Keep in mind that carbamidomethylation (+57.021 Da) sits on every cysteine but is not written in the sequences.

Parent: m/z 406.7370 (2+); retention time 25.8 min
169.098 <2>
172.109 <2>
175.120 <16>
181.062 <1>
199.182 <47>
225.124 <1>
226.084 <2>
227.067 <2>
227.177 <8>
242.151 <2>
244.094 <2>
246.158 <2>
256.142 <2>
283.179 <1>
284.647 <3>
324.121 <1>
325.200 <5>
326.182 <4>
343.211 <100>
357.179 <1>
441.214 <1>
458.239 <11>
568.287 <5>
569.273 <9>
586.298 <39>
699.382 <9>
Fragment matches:
* 175.12 = y1
* 246.16 = y2
* 343.21 = y3
* 458.24 = y4
* 586.30 = y5
* 699.38 = y6
* 227.18 = b2
* 325.20 = y3-H2O
* 326.18 = y3-NH3
* 441.21 = y4-NH3
* 568.29 = y5-H2O
* 569.27 = y5-NH3
* 284.65 = y5-H2O^2
* 199.18 = a2
* 169.10 = int. PA
* 242.15 = int. LQ
* 244.09 = int. QD
* 357.18 = int. LQD
Interpretation: LLQDPAR, confident
Chemical formula: C35H61N11O11
Theoretical neutral mass: 811.4552 Da
Mass error: +5.2 ppm
Bonds covered: 6 of 6
From protein: Transmembrane and ubiquitin-like domain-containing protein 2 (TMUB2, Q71RG4)
Residues: 219-225
Protein's organism: Homo sapiens
Residues whose order the peaks leave open: none

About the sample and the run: Biological source: Homo sapiens. The proteins underwent trypsin digestion. These are HCD spectra.